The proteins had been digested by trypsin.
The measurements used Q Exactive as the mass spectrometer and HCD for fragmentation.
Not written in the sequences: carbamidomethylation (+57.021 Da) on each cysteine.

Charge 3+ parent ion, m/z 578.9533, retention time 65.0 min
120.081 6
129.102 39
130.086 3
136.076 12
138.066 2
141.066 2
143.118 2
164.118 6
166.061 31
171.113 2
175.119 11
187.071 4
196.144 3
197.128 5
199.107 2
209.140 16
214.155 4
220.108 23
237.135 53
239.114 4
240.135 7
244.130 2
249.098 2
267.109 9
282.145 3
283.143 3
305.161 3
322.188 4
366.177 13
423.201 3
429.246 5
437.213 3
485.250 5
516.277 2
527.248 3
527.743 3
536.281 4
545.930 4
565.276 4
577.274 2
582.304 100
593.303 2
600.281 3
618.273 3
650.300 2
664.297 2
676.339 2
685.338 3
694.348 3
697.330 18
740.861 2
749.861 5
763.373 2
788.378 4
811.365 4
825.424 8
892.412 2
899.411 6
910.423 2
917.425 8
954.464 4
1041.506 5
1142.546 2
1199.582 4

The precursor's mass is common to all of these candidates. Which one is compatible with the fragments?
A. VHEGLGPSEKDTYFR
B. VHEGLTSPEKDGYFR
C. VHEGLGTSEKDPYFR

Candidate C.

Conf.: very strong, 99%
Ion assignments: 120.081 is immonium F, 136.076 is immonium Y, 143.118 is internal GL-CO, 171.113 is internal GL, 175.119 is y1, 187.071 is internal EG, 209.140 is a2, 237.135 is b2, 239.114 is internal HE-CO, 244.130 is internal KD, 249.098 is internal HE-H2O, 267.109 is internal HE, 283.143 is y4-NH3^2, 305.161 is y2-NH3, 322.188 is y2, 366.177 is b3, 423.201 is b4, 437.213 is internal HEGL, 485.250 is y3, 536.281 is b5, 545.930 is y14^3, 565.276 is y4-NH3, 577.274 is b11^2, 582.304 is y4, 593.303 is b6, 600.281 is y10^2, 676.339 is b7-H2O, 685.338 is y12^2, 694.348 is b7, 697.330 is y5, 740.861 is y13-H2O^2, 749.861 is y13^2, 763.373 is b8-H2O, 825.424 is y6, 892.412 is b9-H2O, 910.423 is b9, 954.464 is y7, 1041.506 is y8, 1142.546 is y9, 1199.582 is y10